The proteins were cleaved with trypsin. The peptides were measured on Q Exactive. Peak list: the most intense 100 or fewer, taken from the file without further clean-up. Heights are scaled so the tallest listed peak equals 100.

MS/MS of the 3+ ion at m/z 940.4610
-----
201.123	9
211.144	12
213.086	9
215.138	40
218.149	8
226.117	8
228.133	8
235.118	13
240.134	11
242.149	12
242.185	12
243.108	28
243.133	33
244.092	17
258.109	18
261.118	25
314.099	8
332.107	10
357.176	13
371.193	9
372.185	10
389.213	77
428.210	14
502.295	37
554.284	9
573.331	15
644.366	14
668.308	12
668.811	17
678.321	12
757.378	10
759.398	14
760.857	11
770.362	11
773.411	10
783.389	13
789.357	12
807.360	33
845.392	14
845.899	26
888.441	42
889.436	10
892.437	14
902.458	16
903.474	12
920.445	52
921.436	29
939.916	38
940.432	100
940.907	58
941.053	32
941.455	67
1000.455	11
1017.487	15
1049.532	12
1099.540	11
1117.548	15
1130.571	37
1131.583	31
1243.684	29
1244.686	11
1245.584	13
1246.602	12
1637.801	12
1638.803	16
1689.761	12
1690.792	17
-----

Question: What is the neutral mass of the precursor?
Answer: Computed: 2818.361 Da. Method: (m/z − 1.00728) × 3.

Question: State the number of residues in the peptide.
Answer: It has 25 residues.

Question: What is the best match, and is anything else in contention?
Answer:
  IEDSQPHIPLIDDTDLEEDAALKQN (confident)

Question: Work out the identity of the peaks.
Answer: 389.213 -> y(3); 920.445 -> b(8); 888.441 -> y(8); 215.138 -> a(2); 502.295 -> y(4); 1130.571 -> b(10); 243.133 -> b(2); 807.360 -> b(7); 1131.583 -> b(10) M+1; 1243.684 -> b(11); 243.108 -> y(2)-H2O; 845.899 -> b(15)++ M+1; 261.118 -> y(2); 258.109 -> int DAA; 244.092 -> y(2)-NH3; 1017.487 -> b(9); 573.331 -> y(5); 644.366 -> y(6); 845.392 -> b(15)++; 759.398 -> y(7); 235.118 -> int PH; 1245.584 -> y(11); 1689.761 -> y(15); 242.185 -> int LK; 211.144 -> int IP; 789.357 -> b(7)-H2O; 1244.686 -> b(11) M+1; 1000.455 -> b(9)-NH3; 372.185 -> y(3)-NH3; 332.107 -> int EDS; 371.193 -> y(7)-H2O++; 226.117 -> int QP

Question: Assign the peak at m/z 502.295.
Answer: Peak at m/z 502.295, assigned y(4): the last 4 residues (LKQN), charge 1+.

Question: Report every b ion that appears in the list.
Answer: b2, b7, b8, b9, b10, b11 and b15.

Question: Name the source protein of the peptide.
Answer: Plasma membrane calcium-transporting ATPase 2 (Atp2b2, P11506, Rattus norvegicus), residues 1175 to 1199; number of other genes with the same peptide: 2.

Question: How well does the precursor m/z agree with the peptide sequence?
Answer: Taking 940.4576 as the calculated m/z, the error equals +3.7 ppm.